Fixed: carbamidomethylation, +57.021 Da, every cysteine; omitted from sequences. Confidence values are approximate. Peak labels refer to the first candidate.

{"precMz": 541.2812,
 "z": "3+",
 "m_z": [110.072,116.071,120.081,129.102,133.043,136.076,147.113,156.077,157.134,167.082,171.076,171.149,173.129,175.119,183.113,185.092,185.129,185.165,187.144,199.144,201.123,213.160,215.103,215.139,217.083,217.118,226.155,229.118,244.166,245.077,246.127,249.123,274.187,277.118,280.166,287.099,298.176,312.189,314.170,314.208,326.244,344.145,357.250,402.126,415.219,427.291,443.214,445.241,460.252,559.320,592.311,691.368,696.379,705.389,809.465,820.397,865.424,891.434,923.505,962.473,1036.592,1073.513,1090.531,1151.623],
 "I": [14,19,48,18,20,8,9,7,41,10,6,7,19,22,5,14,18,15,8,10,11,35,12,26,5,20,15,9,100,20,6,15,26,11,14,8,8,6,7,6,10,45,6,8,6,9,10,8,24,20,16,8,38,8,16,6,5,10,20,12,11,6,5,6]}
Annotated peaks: 175.119 y1 +R, 274.187 y2 +V, 460.252 y4 +GE, 559.320 y5 +V, 280.166 y5++, 696.379 y6 +H, 809.465 y7 +L, 923.505 y8 +N, 1036.592 y9 +L, 1151.623 y10 +D, 185.129 b2 +LA, 157.134 a2, 287.099 DGN internal, 402.126 DGND internal, 110.072 immonium H
Potential peptides:
#1 LADGNDLNLHVGEVR	99%
Monoisotopic mass: 1620.8220 Da
Precursor mass error: -0.1 ppm
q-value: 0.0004
Measured neutral mass: 1620.822 Da
Order taken from the database: L1-A2, D3-N5, G12-E13

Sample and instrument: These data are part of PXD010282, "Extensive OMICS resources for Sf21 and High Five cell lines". Species in the dataset: Spodoptera frugiperda and Trichoplusia ni. Conditions of this sample: strain: Sf21; material: cells; extract: tryptic peptides, high pH reversed-phase prefractionated; method: MaxQuant Andromeda peak list, HCD FTMS. Protein cleavage by trypsin. Peaks come from MaxQuant's processed lists, in which most multiply charged fragments are given as 1+.